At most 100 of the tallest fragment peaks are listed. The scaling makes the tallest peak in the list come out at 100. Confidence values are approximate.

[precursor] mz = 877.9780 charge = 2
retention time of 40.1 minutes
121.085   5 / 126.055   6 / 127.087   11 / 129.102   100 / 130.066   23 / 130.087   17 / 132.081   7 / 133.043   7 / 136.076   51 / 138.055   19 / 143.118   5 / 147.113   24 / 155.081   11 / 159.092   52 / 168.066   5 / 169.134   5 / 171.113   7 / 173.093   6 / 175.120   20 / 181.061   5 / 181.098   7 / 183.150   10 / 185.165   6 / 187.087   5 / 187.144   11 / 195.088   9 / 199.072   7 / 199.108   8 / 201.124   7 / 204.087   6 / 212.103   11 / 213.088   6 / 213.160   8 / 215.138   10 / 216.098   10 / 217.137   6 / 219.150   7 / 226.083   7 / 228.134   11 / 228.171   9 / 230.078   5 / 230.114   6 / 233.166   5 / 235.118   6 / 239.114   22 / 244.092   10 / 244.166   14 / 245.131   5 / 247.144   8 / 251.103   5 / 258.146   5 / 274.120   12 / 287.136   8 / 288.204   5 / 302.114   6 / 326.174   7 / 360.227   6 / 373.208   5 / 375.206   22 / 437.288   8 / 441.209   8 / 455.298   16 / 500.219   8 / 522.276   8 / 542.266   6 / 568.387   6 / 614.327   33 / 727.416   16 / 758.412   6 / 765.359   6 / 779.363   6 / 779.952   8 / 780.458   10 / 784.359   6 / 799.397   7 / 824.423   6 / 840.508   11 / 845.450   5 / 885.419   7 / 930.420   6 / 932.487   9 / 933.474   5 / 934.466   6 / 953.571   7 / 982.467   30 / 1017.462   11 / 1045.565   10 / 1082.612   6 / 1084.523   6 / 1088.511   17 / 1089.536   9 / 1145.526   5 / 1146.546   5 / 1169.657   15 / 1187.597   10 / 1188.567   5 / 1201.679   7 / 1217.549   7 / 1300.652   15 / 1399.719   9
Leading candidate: GAVKVLVASMFNDYLK [very strong]
Modified residues: none
Elemental formula: C81H131N19O22S
Calculated monoisotopic mass: 1753.9437 Da
Share of listed intensity explained: 27%
Cleavages seen: 8 of 15
Protein: Protein disulfide-isomerase (M513_06612, A0A085N2H7)
Residues: 363-378
Protein's organism: Trichuris suis
Precursor neutral mass: 1753.941 Da
Peak annotations: {"129.102": "y1-H2O", "130.087": "y1-NH3", "136.076": "imm Y", "147.113": "y1", "228.134": "b3", "437.288": "b5-H2O", "455.298": "b5", "568.387": "b6", "799.397": "y6", "1017.462": "y8", "1088.511": "y9", "1187.597": "y10", "1300.652": "y11", "1399.719": "y12"}

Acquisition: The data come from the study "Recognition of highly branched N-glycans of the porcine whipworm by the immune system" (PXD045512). The sample was taken from Trichuris suis. SDS-PAGE band excised, reduced, alkylated, in-gel trypsin digestion; nano-LC on Acclaim PepMap C18 (25 cm) with acetonitrile/formic acid gradient; Q Exactive HF Orbitrap, positive mode, top-10 HCD data-dependent acquisition. The proteins were cleaved with trypsin.